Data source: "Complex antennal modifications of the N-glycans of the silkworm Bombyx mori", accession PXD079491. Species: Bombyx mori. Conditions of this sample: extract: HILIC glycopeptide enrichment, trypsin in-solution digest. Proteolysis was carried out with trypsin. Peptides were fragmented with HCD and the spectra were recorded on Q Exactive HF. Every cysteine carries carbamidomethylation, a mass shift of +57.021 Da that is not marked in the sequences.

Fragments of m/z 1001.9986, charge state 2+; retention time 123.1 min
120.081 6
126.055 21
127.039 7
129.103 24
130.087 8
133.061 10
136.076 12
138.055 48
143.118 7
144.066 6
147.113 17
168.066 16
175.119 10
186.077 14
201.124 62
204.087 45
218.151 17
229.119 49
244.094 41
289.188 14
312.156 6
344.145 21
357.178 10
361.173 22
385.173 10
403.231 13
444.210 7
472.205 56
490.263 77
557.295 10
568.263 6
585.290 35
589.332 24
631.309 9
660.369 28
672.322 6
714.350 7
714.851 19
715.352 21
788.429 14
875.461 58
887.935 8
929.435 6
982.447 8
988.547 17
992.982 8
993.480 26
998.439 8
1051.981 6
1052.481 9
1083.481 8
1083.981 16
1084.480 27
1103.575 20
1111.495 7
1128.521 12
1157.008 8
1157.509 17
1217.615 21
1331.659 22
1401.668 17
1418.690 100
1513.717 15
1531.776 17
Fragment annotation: 147.113 (y_1+) | 218.151 (y_2+) | 289.188 (y_3+) | 403.231 (y_4+) | 490.263 (y_5+) | 589.332 (y_6+) | 660.369 (y_7+) | 788.429 (y_8+) | 875.461 (y_9+) | 988.547 (y_10+) | 1103.575 (y_11+) | 1217.615 (y_12+) | 1331.659 (y_13+) | 1418.690 (y_14+) | 1531.776 (y_15+) | 887.935 (y_17++) | 229.119 (b_2+) | 344.145 (b_3+) | 472.205 (b_4+) | 585.290 (b_5+) | 672.322 (b_6+) | 1128.521 (b_10+) | 1513.717 (b_14+) | 129.103 (y_1-H2O+) | 130.087 (y_1-NH3+) | 1401.668 (y_14-NH3+) | 568.263 (b_5-NH3+) | 1111.495 (b_10-NH3+) | 201.124 (a_2+) | 444.210 (a_4+) | 557.295 (a_5+) | 992.982 (precursor-H2O++) | 993.480 (precursor-NH3++) | 244.094 (internal-DQ) | 357.178 (internal-IDQ)
Peptide: DIDQISNNDISQAVSNAAK
Probability correct: 0.99
Molecular formula: C81H135N25O34
Error: +11.1 ppm
Explained intensity: 68%
Bond coverage: 17 of 18
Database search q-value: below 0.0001
Source protein: Ubiquinol-cytochrome c reductase core protein II (100127121, Q2F640)
Organism: Bombyx mori